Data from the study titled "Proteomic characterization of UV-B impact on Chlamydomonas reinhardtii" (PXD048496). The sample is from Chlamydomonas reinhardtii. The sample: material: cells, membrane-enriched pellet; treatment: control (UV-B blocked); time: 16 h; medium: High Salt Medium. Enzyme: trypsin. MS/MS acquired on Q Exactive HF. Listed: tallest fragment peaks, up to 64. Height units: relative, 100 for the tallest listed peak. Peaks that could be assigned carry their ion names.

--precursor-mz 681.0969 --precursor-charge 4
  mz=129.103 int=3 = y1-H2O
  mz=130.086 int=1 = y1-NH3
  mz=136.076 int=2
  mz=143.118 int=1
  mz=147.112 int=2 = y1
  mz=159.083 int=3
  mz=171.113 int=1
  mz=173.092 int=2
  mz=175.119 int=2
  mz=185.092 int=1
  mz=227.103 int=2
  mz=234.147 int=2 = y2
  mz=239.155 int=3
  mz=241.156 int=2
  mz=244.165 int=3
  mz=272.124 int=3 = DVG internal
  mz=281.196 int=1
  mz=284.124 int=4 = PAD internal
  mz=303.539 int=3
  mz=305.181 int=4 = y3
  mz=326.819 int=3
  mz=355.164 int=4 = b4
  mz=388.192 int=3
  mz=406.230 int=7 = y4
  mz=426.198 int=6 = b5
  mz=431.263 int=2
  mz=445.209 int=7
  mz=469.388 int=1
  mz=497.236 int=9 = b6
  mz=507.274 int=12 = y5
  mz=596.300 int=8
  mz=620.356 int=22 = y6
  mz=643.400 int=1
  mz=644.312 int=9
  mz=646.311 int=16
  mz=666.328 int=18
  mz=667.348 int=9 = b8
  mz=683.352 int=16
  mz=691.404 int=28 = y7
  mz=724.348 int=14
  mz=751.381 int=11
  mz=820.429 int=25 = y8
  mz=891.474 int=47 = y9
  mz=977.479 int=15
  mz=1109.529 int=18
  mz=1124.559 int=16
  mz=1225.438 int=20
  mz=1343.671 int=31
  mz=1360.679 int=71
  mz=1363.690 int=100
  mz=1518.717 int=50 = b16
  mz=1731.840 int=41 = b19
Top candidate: APADAAAVAGTHQEIDVGGVAEALTTASK
Chance of being right: 98%
Modifications: none; Monoisotopic mass: 2720.3617 Da; Precursor mass error: -1.2 ppm; Explained intensity: 41%; Cleavages seen: 15 of 28; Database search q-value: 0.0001; Source protein: NAD(P) transhydrogenase, mitochondrial (CHLRE_01g054500v5, A8JCP5); Protein positions: 904-932; Organism: Chlamydomonas reinhardtii; Order taken from the database: A1-D4, A7-V8, A9-D16, V17-G19